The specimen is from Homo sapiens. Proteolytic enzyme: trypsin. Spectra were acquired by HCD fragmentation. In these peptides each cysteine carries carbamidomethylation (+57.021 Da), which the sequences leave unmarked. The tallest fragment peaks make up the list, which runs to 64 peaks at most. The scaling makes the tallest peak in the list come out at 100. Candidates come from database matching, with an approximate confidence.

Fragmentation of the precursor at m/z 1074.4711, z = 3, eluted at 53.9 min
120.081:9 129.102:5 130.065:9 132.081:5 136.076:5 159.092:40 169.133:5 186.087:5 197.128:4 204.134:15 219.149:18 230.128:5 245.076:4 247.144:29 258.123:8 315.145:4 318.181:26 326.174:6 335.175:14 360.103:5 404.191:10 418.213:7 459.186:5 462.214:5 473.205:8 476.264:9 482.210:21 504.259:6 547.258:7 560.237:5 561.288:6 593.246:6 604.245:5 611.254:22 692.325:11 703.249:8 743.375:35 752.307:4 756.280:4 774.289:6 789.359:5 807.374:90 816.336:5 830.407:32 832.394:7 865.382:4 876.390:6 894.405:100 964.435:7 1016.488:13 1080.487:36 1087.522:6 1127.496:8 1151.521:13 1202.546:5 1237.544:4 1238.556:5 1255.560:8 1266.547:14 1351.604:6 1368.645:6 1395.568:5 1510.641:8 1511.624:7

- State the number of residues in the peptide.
  Residue count: 29.

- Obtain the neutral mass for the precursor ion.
  Computed: 3220.391 Da. Method: (m/z − 1.00728) × 3.

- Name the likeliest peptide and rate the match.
  VFAWGMGTNYQLGTGQDEDAWSPVEM[Oxidation]MGK, probability 0.95

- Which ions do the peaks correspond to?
  F immonium (120.081); y1-H2O (129.102); Y immonium (136.076); W immonium (159.092); int(PV-CO) (169.133); int(GQ) (186.087); int(PV) (197.128); y2 (204.134); a2 (219.149); int(AW-CO) (230.128); int(DE) (245.076); b2 (247.144); int(AW) (258.123); int(AWG) (315.145); b3 (318.181); int(PVE) (326.174); y3 (335.175); int(DED) (360.103); y7++ (404.191); y4-CH4SO (418.213); int(FAWG) (462.214); int(PVEM[Oxidation]) (473.205); a4 (476.264); y4 (482.210); b4 (504.259); y5-CH4SO (547.258); b5 (561.288); y5-H2O (593.246); int(PVEM[Oxidation]M) (604.245); y5 (611.254); b6 (692.325); y7-CH4SO (743.375); y7-H2O (789.359); y7 (807.374); y8-CH4SO (830.407); y8-H2O (876.390); y8 (894.405); b9 (964.435); y9-CH4SO (1016.488); y9 (1080.487); y10-CH4SO (1087.522); b10 (1127.496); y10 (1151.521); y11-CH4SO (1202.546); b11-H2O (1237.544); b11-H2O isotope (1238.556); b11 (1255.560); y11 (1266.547); b12-NH3 (1351.604); b12 (1368.645)

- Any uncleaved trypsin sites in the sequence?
  No missed cleavages.

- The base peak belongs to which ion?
  The ion y8 accounts for m/z 894.405: the last 8 residues (SPVEMMGK), charge 1+.